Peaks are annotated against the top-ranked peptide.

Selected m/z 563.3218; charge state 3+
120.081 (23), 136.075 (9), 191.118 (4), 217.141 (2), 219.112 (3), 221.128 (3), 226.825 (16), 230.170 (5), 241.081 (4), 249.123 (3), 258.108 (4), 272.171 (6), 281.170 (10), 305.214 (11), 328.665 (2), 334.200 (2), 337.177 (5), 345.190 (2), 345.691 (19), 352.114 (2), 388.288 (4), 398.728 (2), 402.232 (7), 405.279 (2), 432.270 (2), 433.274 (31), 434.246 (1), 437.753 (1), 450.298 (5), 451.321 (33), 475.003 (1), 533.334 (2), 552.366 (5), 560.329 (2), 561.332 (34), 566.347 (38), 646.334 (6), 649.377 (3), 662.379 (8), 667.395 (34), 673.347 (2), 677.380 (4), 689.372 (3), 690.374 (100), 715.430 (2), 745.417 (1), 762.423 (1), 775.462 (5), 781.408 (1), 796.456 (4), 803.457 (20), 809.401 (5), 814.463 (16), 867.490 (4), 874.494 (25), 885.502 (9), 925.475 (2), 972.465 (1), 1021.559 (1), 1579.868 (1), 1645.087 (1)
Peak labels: 451.321 y1 +K[TMTpro], 566.347 y2 +D, 667.395 y3 +T, 334.200 y3++, 814.463 y4 +F, 885.502 y5 +A, 433.274 b1 +[TMTpro]-Q, 561.332 b2 +Q, 690.374 b3 +E, 803.457 b4 +I, 874.494 b5 +A, 1021.559 b6 +F, 649.377 y3-H2O, 796.456 y4-H2O, 398.728 y4-H2O++, 867.490 y5-H2O, 434.246 y5-H2O++, 673.347 b3-NH3, 405.279 a1, 533.334 a2, 662.379 a3, 775.462 a4, 191.118 int. AF-CO, 219.112 int. AF, 221.128 int. FT-CO, 249.123 int. FT, 258.108 int. QE, 120.081 immonium F, 305.214 cleaved tag
Interpretation: [TMTpro]-QQEIAFTDK[TMTpro]
Match confidence: almost certain
Not ruled out: nothing close
Mods: a TMTpro tag on the N-terminus and a TMTpro tag on K9; Explained intensity: 76%; Bond coverage: 8 of 8; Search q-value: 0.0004; Order not fixed by the main ion series: none

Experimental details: The proteins were cleaved with trypsin. Data were collected on Orbitrap Fusion Lumos.